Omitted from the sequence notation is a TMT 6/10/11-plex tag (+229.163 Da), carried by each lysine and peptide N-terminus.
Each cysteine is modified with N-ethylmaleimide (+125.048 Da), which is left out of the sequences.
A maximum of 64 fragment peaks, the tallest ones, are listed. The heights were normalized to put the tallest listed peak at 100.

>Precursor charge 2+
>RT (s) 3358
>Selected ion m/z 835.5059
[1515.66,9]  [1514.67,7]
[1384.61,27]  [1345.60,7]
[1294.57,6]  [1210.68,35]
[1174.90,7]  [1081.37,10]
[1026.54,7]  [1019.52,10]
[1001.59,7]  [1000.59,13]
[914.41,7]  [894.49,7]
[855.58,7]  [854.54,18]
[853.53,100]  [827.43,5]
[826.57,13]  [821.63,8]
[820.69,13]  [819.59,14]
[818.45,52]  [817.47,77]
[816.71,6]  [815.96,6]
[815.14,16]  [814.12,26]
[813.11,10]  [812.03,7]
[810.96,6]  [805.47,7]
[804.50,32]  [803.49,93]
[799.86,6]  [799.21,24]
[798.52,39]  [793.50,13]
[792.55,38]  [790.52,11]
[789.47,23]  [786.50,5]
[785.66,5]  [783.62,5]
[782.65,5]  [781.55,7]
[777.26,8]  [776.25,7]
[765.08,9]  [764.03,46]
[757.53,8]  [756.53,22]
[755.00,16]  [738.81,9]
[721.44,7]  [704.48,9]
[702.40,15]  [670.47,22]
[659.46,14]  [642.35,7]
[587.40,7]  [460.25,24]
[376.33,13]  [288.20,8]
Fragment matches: y1 at 376.33, b2 at 460.25, y4 at 659.46, b4 at 670.47, y5 at 756.53, y5 13C at 757.53, a5 at 789.47, b5 at 817.47, b5 13C at 818.45, prec-H2O++ at 826.57, y6 at 853.53, y6 13C at 854.54, b6 at 914.41, y7 at 1000.59, y7 13C at 1001.59, y9 at 1210.68
Likeliest peptide: TEPLFPPPSVK 99%
Modifications: only the fixed ones
Precursor error: +6.9 ppm
Protein match: Protein ELYS (Ahctf1, Q8CJF7)
Protein's organism: Mus musculus
Observed mass: 1668.997 Da

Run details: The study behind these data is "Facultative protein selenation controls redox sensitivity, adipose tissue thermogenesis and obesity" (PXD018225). The sample was taken from Mus musculus. enzyme=trypsin. Fragmentation: CID; instrument: LTQ Orbitrap Velos. Fragments were measured at unit resolution, so match them within 0.5 m/z.